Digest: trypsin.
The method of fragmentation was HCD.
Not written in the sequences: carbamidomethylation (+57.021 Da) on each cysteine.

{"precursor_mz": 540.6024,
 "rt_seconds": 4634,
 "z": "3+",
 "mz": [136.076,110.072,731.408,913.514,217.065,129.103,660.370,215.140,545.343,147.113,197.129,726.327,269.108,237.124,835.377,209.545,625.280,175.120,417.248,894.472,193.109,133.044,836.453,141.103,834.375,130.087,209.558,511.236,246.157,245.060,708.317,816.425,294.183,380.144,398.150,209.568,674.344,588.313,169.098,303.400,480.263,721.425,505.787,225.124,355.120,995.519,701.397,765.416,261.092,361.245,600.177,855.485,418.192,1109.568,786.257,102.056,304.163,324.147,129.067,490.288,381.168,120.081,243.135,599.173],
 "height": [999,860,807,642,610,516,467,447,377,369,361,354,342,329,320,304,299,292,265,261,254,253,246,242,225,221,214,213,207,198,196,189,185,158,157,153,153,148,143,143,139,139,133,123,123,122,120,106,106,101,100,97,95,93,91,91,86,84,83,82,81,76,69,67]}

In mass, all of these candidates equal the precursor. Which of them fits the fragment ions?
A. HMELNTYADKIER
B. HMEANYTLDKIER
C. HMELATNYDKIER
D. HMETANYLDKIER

Choice A (HMELNTYADKIER).

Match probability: 0.99
Fragment assignments: 175.120 -> y1+ +R; 304.163 -> y2+ +E; 417.248 -> y3+ +I; 545.343 -> y4+ +K; 660.370 -> y5+ +D; 731.408 -> y6+ +A; 894.472 -> y7+ +Y; 995.519 -> y8+ +T; 1109.568 -> y9+ +N; 269.108 -> b2+ +HM; 398.150 -> b3+ +E; 511.236 -> b4+ +L; 625.280 -> b5+ +N; 726.327 -> b6+ +T; 380.144 -> b3-H2O+; 708.317 -> b6-H2O+; 215.140 -> internal-EL-CO; 225.124 -> internal-EL-H2O; 243.135 -> internal-EL; 261.092 -> internal-ME; 102.056 -> E immonium; 110.072 -> H immonium; 136.076 -> Y immonium